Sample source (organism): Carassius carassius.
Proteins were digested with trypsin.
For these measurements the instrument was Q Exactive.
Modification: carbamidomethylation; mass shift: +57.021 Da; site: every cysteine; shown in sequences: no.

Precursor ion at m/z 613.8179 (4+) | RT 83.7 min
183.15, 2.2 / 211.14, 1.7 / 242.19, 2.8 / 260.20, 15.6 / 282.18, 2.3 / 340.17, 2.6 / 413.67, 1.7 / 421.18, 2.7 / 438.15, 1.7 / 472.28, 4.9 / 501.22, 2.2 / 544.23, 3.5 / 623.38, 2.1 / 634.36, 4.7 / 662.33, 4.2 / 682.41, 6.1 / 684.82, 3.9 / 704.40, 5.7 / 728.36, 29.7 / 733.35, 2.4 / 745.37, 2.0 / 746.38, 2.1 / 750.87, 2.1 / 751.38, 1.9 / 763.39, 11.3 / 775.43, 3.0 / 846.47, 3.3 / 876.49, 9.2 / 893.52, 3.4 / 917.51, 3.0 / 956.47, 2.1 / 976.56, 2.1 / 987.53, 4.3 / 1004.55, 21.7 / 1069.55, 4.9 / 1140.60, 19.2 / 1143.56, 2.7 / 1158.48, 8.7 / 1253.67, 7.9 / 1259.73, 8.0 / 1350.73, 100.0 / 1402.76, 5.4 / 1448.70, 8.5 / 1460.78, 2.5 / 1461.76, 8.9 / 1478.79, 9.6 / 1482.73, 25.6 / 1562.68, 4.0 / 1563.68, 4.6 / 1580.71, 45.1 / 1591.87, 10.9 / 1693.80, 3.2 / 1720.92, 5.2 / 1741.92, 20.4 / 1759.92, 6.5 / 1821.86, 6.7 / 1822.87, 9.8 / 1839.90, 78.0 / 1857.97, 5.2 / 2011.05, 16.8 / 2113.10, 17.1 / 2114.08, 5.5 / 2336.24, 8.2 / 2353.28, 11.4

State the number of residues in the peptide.
Number of residues: 21.

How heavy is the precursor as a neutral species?
Subtract 1.00728 from the m/z and multiply the result by 4: 2451.242 Da.

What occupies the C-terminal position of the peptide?
Residue: arginine (R).

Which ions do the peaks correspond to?
183.15 -> internal PL-CO, 211.14 -> internal PL, 242.19 -> b2, 282.18 -> internal PLA, 413.67 -> y6²⁺, 421.18 -> internal PGHE, 501.22 -> y4-H3PO4, 623.38 -> internal PLALID, 634.36 -> b6, 662.33 -> internal PGHELQ, 728.36 -> y6-H3PO4, 746.38 -> b7-NH3, 876.49 -> b8, 956.47 -> y8-H3PO4, 976.56 -> a9, 987.53 -> b9-NH3, 1004.55 -> b9, 1069.55 -> y9-H3PO4, 1140.60 -> y10-H3PO4, 1253.67 -> y11-H3PO4, 1350.73 -> y12-H3PO4, 1448.70 -> y12, 1478.79 -> y13-H3PO4, 1591.87 -> y14-H3PO4, 1720.92 -> y15-H3PO4, 1857.97 -> y16-H3PO4, 2113.10 -> y19-H3PO4

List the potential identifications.
* KLTPGHELQPLALIDARPCS(ph)R [0.99]

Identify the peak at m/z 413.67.
m/z 413.67: y6²⁺, the last 6 residues (ARPCSR), charge 2+.

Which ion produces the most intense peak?
At m/z 1350.73: y12-H3PO4, corresponding to the last 12 residues (PLALIDARPCSR), charge 1+ after loss of phosphoric acid.

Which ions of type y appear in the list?
y6 and y12.